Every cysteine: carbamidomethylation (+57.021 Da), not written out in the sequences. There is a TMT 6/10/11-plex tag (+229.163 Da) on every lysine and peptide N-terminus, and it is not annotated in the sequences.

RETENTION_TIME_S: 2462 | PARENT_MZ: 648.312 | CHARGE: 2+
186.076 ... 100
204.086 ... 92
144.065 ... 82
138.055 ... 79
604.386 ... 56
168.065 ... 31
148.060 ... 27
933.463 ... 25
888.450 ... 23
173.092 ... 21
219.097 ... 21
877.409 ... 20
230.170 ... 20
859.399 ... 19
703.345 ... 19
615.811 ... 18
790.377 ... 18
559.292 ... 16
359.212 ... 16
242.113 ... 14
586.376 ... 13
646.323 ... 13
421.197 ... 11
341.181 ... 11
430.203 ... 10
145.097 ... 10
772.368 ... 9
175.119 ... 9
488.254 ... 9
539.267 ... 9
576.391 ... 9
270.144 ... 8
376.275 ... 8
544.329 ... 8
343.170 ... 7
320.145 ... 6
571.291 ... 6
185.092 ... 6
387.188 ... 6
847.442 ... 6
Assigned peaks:
y1: 148.060
y2: 219.097
b7: 877.409
whole tag: 230.170
b7-H2O: 859.399
b5: 703.345
b6: 790.377
b3: 559.292
b1: 359.212
b4: 646.323
b6-H2O: 772.368
b2: 488.254
y3: 320.145
What it could be:
- EEASGSSVTAE, probability 0.99
Molecular formula: C49[13C]4H87N12[15N]O24
Theoretical neutral mass: 1294.6091 Da
Cleavages seen: 10 of 10
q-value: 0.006
Protein match: X-ray repair cross-complementing protein 5 (XRCC5, P13010)
Location: 689-699
Specificity: one end was not made by the enzyme
Stretches of unproven order: none

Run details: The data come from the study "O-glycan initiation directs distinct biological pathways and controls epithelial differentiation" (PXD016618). Sample from Homo sapiens. Sample details: run type: fraction series; strain: HaCaT; material: keratinocyte cell line; extract: Jacalin lectin enriched desialylated O-glycopeptides; method: TMT10plex, Orbitrap Fusion, HCD/ETD; mixed conditions: wild type, GALNT1 knockout, GALNT2 knockout, GALNT3 knockout (three clones each); fraction: high pH wash. Enzyme: trypsin.